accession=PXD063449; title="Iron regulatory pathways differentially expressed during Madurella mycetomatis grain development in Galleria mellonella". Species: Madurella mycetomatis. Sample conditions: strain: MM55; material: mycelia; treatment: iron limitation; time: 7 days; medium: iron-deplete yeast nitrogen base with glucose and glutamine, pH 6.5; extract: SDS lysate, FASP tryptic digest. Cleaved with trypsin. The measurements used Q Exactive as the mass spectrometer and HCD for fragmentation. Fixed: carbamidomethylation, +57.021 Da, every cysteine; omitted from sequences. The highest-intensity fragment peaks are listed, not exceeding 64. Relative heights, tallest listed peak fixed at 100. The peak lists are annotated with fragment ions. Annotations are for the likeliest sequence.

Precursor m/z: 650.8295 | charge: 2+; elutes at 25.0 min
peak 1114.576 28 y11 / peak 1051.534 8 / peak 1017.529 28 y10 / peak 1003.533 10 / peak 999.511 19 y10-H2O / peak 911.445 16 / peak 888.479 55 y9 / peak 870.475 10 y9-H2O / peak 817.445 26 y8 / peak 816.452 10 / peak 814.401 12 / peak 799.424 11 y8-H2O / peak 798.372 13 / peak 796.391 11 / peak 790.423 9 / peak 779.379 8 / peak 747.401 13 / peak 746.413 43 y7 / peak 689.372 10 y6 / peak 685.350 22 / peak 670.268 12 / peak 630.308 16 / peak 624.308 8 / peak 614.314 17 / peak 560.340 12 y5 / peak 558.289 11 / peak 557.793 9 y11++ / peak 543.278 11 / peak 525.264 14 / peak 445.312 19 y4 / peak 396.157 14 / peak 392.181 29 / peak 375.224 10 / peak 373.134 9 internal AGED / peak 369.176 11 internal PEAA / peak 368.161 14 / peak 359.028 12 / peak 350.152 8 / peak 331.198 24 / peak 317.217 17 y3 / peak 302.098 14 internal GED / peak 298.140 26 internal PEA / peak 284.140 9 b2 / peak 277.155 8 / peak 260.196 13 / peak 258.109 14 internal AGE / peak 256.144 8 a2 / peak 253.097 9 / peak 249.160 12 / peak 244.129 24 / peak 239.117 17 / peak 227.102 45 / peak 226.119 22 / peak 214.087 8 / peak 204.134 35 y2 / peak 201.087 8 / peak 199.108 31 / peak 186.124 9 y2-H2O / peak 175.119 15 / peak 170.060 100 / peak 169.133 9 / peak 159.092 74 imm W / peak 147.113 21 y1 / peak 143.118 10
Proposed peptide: WPEAAGEDKLGK (confidence 0.99)
Explained intensity: 44% | Bond coverage: 11 of 11 | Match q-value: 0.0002 | Protein: glutamine--tRNA ligase (MMYC01_209949, A0A175VT20) | Neutral mass: 1299.644 Da